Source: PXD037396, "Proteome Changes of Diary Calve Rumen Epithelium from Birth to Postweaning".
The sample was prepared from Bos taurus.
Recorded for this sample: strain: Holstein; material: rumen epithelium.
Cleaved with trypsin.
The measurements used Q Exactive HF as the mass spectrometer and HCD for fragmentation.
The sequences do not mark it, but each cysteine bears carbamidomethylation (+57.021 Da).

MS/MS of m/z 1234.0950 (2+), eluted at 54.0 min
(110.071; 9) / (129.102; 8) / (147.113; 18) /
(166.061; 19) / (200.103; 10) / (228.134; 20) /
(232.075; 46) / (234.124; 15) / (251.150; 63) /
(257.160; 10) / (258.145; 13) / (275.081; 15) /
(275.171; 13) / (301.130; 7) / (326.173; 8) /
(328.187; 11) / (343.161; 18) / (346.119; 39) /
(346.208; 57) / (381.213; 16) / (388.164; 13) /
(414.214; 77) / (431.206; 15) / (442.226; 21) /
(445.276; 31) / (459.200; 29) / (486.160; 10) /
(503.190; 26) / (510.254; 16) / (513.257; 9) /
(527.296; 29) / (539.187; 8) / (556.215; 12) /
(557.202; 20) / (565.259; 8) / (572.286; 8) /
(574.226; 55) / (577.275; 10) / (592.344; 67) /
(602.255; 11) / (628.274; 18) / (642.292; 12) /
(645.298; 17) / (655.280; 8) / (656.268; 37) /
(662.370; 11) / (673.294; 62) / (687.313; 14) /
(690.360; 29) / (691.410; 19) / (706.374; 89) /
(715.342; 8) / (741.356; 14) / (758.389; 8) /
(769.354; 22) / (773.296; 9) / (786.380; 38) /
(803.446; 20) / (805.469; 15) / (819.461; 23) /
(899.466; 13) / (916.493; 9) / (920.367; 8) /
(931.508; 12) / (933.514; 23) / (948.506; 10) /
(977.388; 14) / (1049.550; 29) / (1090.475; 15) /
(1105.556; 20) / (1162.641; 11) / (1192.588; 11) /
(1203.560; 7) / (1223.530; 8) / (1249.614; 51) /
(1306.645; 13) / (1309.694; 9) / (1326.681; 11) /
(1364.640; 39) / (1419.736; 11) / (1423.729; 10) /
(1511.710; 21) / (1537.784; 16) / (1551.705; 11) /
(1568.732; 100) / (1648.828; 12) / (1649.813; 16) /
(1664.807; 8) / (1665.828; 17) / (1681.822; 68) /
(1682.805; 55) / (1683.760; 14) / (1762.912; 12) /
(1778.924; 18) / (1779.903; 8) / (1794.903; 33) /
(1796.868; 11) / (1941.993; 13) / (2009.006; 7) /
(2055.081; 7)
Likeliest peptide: ACNLDVILGFDGSGDQNVFVAQK
Probability correct: 99%
Modifications: only the fixed ones; Explained intensity: 56%; Bonds covered: 19 of 22; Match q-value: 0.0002; From protein: Collagen alpha-3(VI) chain (COL6A3, E1BB91); Position in protein: 1833-1855; Neutral mass: 2466.175 Da; Stretches of unproven order: A1-C2, G14-D15, Q16-N17
Peak annotations: 147.113 -> y1, 275.171 -> y2, 346.208 -> y3, 445.276 -> y4, 592.344 -> y5, 691.410 -> y6, 933.514 -> y8, 1105.556 -> y10, 1192.588 -> y11, 1249.614 -> y12, 1364.640 -> y13, 1511.710 -> y14, 1568.732 -> y15, 1681.822 -> y16, 1794.903 -> y17, 2009.006 -> y19, 232.075 -> b2, 346.119 -> b3, 459.200 -> b4, 574.226 -> b5, 673.294 -> b6, 786.380 -> b7, 899.466 -> b8, 129.102 -> y1-H2O, 257.160 -> y2-H2O, 258.145 -> y2-NH3, 916.493 -> y8-NH3, 1551.705 -> y15-NH3, 1664.807 -> y16-NH3, 556.215 -> b5-H2O, 557.202 -> b5-NH3, 655.280 -> b6-H2O, 656.268 -> b6-NH3, 769.354 -> b7-NH3, 431.206 -> a4, 645.298 -> a6, 758.389 -> a7, 200.103 -> int AQ, 228.134 -> int NL, 275.081 -> int CN, 328.187 -> int LDV, 343.161 -> int NLD, 388.164 -> int CNL, 442.226 -> int NLDV, 503.190 -> int CNLD